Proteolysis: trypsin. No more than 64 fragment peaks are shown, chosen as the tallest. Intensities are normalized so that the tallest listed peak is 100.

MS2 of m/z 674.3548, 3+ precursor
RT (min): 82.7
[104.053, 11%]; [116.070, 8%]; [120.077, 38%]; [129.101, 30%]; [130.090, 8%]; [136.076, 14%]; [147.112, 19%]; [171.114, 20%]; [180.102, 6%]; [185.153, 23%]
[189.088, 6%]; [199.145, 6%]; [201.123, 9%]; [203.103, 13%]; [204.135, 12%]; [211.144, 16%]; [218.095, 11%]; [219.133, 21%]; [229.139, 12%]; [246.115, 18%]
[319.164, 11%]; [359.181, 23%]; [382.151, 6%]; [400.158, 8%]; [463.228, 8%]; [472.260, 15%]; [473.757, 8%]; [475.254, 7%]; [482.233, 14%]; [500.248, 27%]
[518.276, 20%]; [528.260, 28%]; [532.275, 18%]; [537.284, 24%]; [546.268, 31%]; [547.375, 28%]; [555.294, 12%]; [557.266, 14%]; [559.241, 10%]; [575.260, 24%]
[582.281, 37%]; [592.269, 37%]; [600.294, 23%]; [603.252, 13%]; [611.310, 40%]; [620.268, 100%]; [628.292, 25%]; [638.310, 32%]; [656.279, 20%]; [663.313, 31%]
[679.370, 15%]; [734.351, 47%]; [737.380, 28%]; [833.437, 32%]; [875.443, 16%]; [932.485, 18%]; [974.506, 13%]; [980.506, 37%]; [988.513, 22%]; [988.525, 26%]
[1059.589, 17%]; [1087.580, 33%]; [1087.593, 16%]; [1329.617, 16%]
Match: NMIIVPEMIGSVVGVYN[Deamidated]GK
Assignment confidence: 99%
Elemental formula: C90H149N21O27S2
Theoretical neutral mass: 2020.0373 Da
Mass error: +2.6 ppm
Explained intensity: 19%
Bonds covered: 9 of 18
Precursor neutral mass: 2020.043 Da
Explained peaks:
  104.053 immonium M
  129.101 y1-H2O
  136.076 immonium Y
  147.112 y1
  204.135 y2
  218.095 a2
  319.164 y3
  359.181 b3
  472.260 b4
  482.233 y4
  638.310 y6
  737.380 y7
  980.506 y10